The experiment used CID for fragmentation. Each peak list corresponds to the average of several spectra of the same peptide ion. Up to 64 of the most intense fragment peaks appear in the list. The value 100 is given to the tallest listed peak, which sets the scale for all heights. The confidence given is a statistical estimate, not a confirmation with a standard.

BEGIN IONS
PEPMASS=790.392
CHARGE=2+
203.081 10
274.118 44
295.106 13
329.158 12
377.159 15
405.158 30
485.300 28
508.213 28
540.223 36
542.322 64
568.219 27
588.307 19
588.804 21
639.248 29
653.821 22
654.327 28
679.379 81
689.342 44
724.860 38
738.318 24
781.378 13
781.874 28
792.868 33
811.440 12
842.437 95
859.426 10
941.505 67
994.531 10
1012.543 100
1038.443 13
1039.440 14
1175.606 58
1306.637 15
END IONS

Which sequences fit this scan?
MAAMYAVYHGPAGLK (almost certain)

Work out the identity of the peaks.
{"b2": 203.081, "b3": 274.118, "internal MY": 295.106, "a4": 377.159, "b4": 405.158, "y5": 485.300, "a5": 540.223, "y6": 542.322, "b5": 568.219, "y11++": 588.307, "y11++ 13C": 588.804, "b6": 639.248, "y12++": 653.821, "y12++ 13C": 654.327, "y7": 679.379, "y13++": 689.342, "y14++": 724.860, "b7": 738.318, "precursor-H2O++": 781.378, "precursor-NH3++": 781.874, "y8": 842.437, "y9": 941.505, "y10": 1012.543, "b9": 1038.443, "b9 13C": 1039.440, "y11": 1175.606, "y12": 1306.637}

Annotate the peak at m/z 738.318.
The ion at m/z 738.318 is b7, corresponding to the first 7 residues (MAAMYAV), charge 1+.